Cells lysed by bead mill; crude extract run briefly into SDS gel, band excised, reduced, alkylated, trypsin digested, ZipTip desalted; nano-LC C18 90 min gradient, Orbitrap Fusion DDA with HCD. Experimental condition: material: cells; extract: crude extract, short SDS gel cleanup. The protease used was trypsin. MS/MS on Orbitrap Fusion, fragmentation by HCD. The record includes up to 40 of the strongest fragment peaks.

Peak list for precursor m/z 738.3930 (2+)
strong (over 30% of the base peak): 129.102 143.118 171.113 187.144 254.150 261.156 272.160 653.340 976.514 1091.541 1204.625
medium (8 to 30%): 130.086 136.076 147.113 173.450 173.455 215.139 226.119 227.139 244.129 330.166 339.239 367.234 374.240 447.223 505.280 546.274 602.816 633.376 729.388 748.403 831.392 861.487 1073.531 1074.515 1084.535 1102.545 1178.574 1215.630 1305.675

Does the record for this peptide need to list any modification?
The answer is no.

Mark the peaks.
147.113 [y(1) +K], 261.156 [y(2) +N], 374.240 [y(3) +L], 505.280 [y(4) +M], 633.376 [y(5) +K], 748.403 [y(6) +D], 861.487 [y(7) +L], 976.514 [y(8) +D], 1091.541 [y(9) +D], 546.274 [y(9)^2], 1204.625 [y(10) +L], 602.816 [y(10)^2], 1305.675 [y(11) +T], 653.340 [y(11)^2], 171.113 [b(2) +GL], 272.160 [b(3) +T], 1102.545 [b(10)], 1215.630 [b(11) +L], 129.102 [y(1)-H2O], 130.086 [y(1)-NH3], 244.129 [y(2)-NH3], 1073.531 [y(9)-H2O], 1074.515 [y(9)-NH3], 254.150 [b(3)-H2O], 367.234 [b(4)-H2O], 1084.535 [b(10)-H2O], 143.118 [a(2)], 729.388 [precursor-H2O^2], 187.144 [internal LT-CO], 215.139 [internal LT], 330.166 [internal TLD]

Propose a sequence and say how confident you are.
GLTLDDLDKMLNK [99%]

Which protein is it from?
Acetate kinase (ackA, A0AA86ALM5, Sulfurospirillum multivorans), residues 260 to 272.

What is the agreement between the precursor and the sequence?
From the calculated m/z, 738.3923, an error of +0.9 ppm follows.